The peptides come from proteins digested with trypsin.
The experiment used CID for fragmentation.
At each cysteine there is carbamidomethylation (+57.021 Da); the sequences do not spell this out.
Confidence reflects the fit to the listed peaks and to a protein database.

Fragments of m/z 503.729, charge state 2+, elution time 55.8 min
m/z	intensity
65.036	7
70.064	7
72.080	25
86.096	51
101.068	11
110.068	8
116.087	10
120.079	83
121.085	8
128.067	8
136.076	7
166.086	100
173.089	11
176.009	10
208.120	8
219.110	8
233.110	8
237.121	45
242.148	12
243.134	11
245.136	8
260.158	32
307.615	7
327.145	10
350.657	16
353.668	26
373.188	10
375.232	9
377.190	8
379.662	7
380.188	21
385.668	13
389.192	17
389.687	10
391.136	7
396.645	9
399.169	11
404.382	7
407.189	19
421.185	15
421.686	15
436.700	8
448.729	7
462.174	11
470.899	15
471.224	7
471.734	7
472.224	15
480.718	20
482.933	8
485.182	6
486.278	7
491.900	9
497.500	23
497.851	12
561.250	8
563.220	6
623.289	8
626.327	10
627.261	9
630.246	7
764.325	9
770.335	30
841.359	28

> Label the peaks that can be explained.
[(166.086, "y1"), (120.079, "imm(F)"), (86.096, "imm(L/I)"), (237.121, "y2"), (770.335, "b6"), (841.359, "b7"), (380.188, "b3"), (421.686, "b7^2 13C"), (421.185, "b7^2"), (385.668, "b6^2"), (243.134, "b2"), (627.261, "y5"), (764.325, "y6"), (121.085, "imm(F) 13C"), (623.289, "b5")]

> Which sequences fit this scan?
LEHWGM(ox)AF [0.95]

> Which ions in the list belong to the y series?
y1, y2, y5 and y6.